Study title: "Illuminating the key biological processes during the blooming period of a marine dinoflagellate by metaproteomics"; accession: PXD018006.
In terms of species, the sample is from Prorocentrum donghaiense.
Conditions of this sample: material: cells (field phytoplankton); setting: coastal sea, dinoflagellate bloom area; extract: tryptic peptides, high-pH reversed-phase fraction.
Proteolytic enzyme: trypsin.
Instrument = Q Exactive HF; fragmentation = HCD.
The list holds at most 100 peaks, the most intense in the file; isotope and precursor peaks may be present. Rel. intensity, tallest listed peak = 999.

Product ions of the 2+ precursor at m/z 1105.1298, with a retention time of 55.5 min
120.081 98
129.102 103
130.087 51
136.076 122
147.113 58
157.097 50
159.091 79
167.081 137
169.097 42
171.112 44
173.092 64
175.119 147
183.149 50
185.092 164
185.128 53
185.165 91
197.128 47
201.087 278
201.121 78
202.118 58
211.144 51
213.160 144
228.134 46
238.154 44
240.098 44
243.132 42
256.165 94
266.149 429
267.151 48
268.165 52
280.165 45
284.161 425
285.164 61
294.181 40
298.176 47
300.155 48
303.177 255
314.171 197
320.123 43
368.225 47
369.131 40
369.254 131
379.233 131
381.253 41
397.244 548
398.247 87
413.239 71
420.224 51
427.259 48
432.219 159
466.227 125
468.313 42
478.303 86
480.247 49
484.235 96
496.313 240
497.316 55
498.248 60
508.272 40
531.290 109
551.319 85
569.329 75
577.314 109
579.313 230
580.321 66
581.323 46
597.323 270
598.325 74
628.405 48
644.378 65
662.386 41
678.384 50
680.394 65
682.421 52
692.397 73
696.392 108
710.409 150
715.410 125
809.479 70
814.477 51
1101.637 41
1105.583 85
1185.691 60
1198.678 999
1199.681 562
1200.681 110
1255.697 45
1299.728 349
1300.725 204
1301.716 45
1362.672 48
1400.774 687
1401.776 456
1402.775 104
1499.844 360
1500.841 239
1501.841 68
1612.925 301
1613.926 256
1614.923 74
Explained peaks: 175.119 y1; 303.177 y2; 432.219 y3; 531.290 y4; 644.378 y5; 715.410 y6; 814.477 y7; 1101.637 y10; 551.319 y10 2+; 1198.678 y11; 1299.728 y12; 1400.774 y13; 1499.844 y14; 1612.925 y15; 201.087 b2; 314.171 b3; 597.323 b6; 710.409 b7; 809.479 b8; 480.247 b5-H2O; 579.313 b6-H2O; 692.397 b7-H2O; 173.092 a2; 569.329 a6; 157.097 internal PS-CO; 167.081 internal PS-H2O; 171.112 internal VA; 183.149 internal LP-CO; 185.092 internal PS; 185.128 internal AL; 185.165 internal VL-CO; 201.121 internal VT; 211.144 internal LP; 213.160 internal VL; 243.132 internal EL; 266.149 internal PSV-H2O; 280.165 internal LPS-H2O; 284.161 internal PSV; 298.176 internal LPS; 300.155 internal TTP; 397.244 internal LPSV; 413.239 internal ALVE; 496.313 internal PSVLV; 267.151 internal PSV-H2O 13C; 285.164 internal PSV 13C; 398.247 internal LPSV 13C; 497.316 internal PSVLV 13C; 580.321 b6-H2O 13C; 581.323 b6-H2O 13C2; 598.325 b6 13C; 1199.681 y11 13C; 1200.681 y11 13C2; 1300.725 y12 13C; 1401.776 y13 13C; 1402.775 y13 13C2; 1500.841 y14 13C; 1501.841 y14 13C2; 1613.926 y15 13C; 1614.923 y15 13C2
Leading candidate: AELPSVLVTTPSSLVALVEQR, firm
Precursor error: +3.8 ppm; Protein match: RNA helicase (PCOR1329_LOCUS74759, A0ABN9X9R1)